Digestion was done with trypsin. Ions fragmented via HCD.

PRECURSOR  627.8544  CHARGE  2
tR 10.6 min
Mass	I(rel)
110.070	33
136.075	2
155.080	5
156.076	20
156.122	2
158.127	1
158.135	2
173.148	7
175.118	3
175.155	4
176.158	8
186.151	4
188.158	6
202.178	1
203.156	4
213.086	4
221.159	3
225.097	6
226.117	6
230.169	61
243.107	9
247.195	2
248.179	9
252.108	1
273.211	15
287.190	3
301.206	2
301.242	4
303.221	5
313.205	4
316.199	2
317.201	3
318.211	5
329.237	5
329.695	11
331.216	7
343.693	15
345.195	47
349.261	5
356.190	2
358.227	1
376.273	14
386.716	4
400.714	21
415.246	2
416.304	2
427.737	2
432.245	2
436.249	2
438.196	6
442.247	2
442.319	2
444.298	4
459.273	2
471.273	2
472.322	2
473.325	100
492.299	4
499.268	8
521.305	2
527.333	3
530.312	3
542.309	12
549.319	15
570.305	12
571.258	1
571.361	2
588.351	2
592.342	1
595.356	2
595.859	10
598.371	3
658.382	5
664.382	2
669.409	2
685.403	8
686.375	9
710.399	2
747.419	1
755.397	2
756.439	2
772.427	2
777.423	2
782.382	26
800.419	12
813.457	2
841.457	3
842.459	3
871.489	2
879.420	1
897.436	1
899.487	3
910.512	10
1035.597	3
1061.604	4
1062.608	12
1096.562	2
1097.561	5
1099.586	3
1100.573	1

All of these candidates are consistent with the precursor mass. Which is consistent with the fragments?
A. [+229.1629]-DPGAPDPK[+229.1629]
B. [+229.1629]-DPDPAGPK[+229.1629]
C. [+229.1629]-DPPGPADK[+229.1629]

A, which is [+229.1629]-DPGAPDPK[+229.1629]. Count the b and y ions that match: 12 for A, 7 for B and 5 for C.

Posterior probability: 99%
Interpreted peaks:
376.273	y1
473.325	y2
588.351	y3
685.403	y4
756.439	y5
813.457	y6
910.512	y7
345.195	b1
442.247	b2
499.268	b3
570.305	b4
782.382	b6
317.201	a1
471.273	a3
542.309	a4
226.117	int. PGA
438.196	int. PGAPD
230.169	intact tag